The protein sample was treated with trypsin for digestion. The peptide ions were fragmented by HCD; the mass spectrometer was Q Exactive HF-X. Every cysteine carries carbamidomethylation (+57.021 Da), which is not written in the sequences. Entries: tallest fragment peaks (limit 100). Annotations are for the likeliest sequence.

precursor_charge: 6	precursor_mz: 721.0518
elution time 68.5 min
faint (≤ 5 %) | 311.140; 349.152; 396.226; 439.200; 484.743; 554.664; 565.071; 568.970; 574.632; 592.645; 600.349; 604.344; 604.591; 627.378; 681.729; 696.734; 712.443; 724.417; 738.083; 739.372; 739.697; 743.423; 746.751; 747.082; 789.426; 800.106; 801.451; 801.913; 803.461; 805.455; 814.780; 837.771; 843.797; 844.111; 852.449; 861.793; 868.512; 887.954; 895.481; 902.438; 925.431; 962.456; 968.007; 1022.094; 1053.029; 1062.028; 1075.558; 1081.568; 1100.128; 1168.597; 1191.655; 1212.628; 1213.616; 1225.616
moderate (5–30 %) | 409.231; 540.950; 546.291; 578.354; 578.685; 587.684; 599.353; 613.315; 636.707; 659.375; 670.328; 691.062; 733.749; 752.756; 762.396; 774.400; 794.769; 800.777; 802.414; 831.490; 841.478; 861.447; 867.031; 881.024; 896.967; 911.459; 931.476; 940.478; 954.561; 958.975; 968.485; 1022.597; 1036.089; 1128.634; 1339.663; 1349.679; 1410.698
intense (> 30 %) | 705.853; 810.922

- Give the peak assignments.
  y3+ +HPR at 409.231, y4+ +H at 546.291, y5+ +I at 659.375, y6+ +D at 774.400, y7+ +H at 911.459, y8+ +G at 968.485, y8++ at 484.743, y9+ +L at 1081.568, y10+ +S at 1168.597, y11+ +G at 1225.616, y11++ at 613.315, y12+ +N at 1339.663, y12++ at 670.328, y13+ +A at 1410.698, y13++ at 705.853, y14++ +I at 762.396, y15++ +P at 810.922, y15+++ at 540.950, y16++ +T at 861.447, y16+++ at 574.632, y17++ +A at 896.967, y18++ +S at 940.478, y20++ +GW at 1062.028, b5+ at 599.353, b6+ +L at 712.443, b7+ +E at 841.478, b8+ +L at 954.561, b15++ at 831.490, b15+++ at 554.664, b16++ +V at 881.024, b16+++ at 587.684, b17+++ +F at 636.707, b18++ +Y at 1036.089, b18+++ at 691.062, b19++ +Q at 1100.128, b19+++ at 733.749, b20++ +G at 1128.634, b20+++ at 752.756, b21+++ +W at 814.780, b22+++ +S at 843.797, y15-H2O++ at 801.913, y15-NH3++ at 802.414, y16-H2O++ at 852.449, y17-H2O++ at 887.954, y18-H2O++ at 931.476, y20-H2O++ at 1053.029, internal FY at 311.140, internal YQG at 349.152, internal PIAN at 396.226, internal FYQ at 439.200

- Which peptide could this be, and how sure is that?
  RDTLLLELKRTPPAGVFYQGWSATPIANGSLGHDIHHPR
Conf.: very strong
Other possibilities: none